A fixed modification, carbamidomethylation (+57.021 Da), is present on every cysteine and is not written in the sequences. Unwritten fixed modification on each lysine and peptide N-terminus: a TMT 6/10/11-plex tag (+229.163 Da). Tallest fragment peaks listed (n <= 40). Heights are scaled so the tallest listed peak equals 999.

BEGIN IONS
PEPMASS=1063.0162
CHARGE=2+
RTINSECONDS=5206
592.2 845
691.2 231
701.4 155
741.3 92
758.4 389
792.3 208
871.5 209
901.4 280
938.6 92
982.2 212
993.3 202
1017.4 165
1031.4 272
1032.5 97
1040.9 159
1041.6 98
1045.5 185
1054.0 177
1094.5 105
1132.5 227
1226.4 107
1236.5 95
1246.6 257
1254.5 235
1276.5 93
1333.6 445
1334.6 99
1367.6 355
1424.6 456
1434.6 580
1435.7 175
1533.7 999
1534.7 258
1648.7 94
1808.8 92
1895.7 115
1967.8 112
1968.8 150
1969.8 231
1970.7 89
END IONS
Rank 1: SCDVTSNTCLGPSIQTR
How sure: very high, 99%
Also possible: none in contention
PTMs: only the fixed ones; Elemental formula: C82[13C]4H146N25[15N]O32S2; Calculated monoisotopic mass: 2124.0142 Da; Matched intensity: 78%; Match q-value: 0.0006; Protein match: Thrombospondin-2 (Thbs2, Q03350); Residues: 407-423; Neutral mass: 2124.018 Da; Order not shown by the fragments: P12-R17
Annotation:
ion	m/z
y14	1533.7
b3	592.2
y13	1434.6
b11	1424.6
y12	1333.6
y7	758.4
b10	1367.6
y9	1031.4
y14 M+1	1534.7
y11	1246.6
b9	1254.5
b4	691.2
y10	1132.5
y8	871.5
b5	792.3
b7	993.3
p-H2O(2+)	1054.0
y13 M+1	1435.7
y6	701.4
b8	1094.5
y12 M+1	1334.6
y9 M+1	1032.5
b9-H2O	1236.5
y15	1648.7
y7-NH3	741.3
y16	1808.8

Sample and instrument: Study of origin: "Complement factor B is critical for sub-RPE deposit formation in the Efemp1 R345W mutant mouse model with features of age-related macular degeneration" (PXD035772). Sampled organism(s): Mus musculus. The proteins were cleaved with trypsin. Instrument = Orbitrap Fusion Lumos; fragmentation = CID. Fragment m/z values are accurate only to about 0.5.